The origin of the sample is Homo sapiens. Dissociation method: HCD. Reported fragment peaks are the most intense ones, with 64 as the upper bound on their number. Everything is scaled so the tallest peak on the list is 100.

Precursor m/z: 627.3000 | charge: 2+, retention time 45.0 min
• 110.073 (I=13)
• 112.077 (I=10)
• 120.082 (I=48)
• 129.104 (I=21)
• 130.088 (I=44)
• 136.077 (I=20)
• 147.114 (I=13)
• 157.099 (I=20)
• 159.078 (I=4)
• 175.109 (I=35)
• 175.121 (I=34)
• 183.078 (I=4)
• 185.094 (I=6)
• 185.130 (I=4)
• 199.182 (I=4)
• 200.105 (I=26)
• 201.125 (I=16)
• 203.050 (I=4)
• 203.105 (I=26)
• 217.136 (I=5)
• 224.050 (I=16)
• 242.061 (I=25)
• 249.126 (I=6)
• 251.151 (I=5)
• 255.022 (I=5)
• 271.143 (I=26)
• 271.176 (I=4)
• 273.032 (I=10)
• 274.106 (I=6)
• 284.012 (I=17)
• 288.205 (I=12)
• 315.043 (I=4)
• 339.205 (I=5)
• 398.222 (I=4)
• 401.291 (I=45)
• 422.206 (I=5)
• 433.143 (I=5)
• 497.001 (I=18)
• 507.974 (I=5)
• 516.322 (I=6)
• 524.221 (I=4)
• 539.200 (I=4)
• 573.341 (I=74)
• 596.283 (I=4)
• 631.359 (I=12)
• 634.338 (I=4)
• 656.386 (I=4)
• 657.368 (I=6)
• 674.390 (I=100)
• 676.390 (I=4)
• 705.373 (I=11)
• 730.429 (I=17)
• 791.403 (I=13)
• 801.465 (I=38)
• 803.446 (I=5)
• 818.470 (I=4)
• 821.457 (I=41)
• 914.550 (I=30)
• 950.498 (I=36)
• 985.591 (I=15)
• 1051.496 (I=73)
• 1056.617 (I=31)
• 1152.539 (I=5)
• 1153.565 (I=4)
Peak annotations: imm(F) 120.08, y1 175.12, y2-NH3 271.18, int(TGD) 274.11, y2 288.21, y3 401.29, b3 433.14, y4 516.32, y5 573.34, y6-NH3 657.37, y6 674.39, y7-H2O 803.45, y7 821.46, y8 950.50
Likeliest peptide: [Acetyl]-TC[Carbamidomethyl]EFTGDILR
Match probability: 99%
PTMs: acetylation on the N-terminus and carbamidomethylation on C2 | Molecular formula: C53H84N14O19S | Precursor error: +7.7 ppm | Protein match: V-type proton ATPase subunit B, kidney isoform (ATP6V1B1, P15313)